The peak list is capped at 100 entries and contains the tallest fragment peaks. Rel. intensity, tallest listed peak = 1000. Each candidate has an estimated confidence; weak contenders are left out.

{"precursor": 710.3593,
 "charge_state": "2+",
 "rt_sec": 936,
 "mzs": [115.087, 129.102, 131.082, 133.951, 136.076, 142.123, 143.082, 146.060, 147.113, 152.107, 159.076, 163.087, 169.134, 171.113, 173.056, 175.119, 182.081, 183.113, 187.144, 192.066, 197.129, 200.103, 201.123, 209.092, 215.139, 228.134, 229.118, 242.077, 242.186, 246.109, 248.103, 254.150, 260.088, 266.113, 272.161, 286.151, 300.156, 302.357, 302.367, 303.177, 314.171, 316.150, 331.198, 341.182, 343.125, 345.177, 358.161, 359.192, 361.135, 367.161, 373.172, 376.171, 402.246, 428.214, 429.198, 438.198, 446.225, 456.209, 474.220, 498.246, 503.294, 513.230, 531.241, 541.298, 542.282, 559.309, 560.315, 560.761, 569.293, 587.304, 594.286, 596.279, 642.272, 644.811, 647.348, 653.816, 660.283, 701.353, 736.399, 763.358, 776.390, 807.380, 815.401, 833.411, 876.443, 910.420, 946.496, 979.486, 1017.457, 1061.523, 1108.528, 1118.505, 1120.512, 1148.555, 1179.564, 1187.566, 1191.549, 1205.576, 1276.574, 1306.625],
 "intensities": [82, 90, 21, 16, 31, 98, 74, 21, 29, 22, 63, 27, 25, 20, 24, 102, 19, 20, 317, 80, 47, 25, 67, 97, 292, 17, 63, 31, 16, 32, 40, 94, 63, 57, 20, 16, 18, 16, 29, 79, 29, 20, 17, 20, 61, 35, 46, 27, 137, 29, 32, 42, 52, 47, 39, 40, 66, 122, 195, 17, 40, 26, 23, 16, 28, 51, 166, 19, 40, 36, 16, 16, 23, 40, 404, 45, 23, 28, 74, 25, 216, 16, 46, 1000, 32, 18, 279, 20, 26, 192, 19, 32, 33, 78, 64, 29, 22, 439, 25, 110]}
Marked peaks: int(TG-CO) (131.08) | int(TG) (159.08) | int(LG) (171.11) | y1 (175.12) | int(TV-H2O) (183.11) | a2 (187.14) | b2-H2O (197.13) | int(TV) (201.12) | b2 (215.14) | int(VQ) (228.13) | int(DL) (229.12) | int(GSD-H2O) (242.08) | int(TGS) (246.11) | b3-H2O (254.15) | int(GSD) (260.09) | b3 (272.16) | y2-NH3 (286.15) | int(LGE) (300.16) | y2 (303.18) | int(SDL) (316.15) | a4 (331.20) | b4-H2O (341.18) | int(SGTV) (345.18) | b4 (359.19) | int(TGSD) (361.14) | int(GSDL) (373.17) | y3 (402.25) | a5 (446.23) | b5-H2O (456.21) | b5 (474.22) | y4 (503.29) | a6 (559.31) | y5 (560.32) | b6-H2O (569.29) | b6 (587.30) | y12-H2O(2+) (594.29) | y13-H2O(2+) (644.81) | y6 (647.35) | y13(2+) (653.82) | prec-H2O(2+) (701.35) | y7 (776.39) | y8-H2O (815.40) | y8 (833.41) | y9 (946.50) | y10 (1061.52) | y11 (1148.56) | y12-H2O (1187.57) | y12 (1205.58) | y13 (1306.63)
Best candidate: ITGSDLGESGTVQR, probability 0.99
Mods: none
Formula: C57H98N18O24
Theoretical neutral mass: 1418.7001 Da
Mass error: +2.8 ppm
Bond coverage: 13 of 13
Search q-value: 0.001
Taxon: Legionella pneumophila
Observed mass: 1418.704 Da
Stretches of unproven order: none
Probable second peptide in the scan: LKAEQDPSITYR (2+, m/z 710.88): b2 (242.19) | y6 (736.40) | y8 (979.49) | y9 (1108.53) | y10 (1179.56)

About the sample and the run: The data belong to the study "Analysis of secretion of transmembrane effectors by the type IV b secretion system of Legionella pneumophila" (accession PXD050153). The sample was sourced from Legionella pneumophila. The protease used was trypsin. Which instrument and fragmentation? Q Exactive and HCD.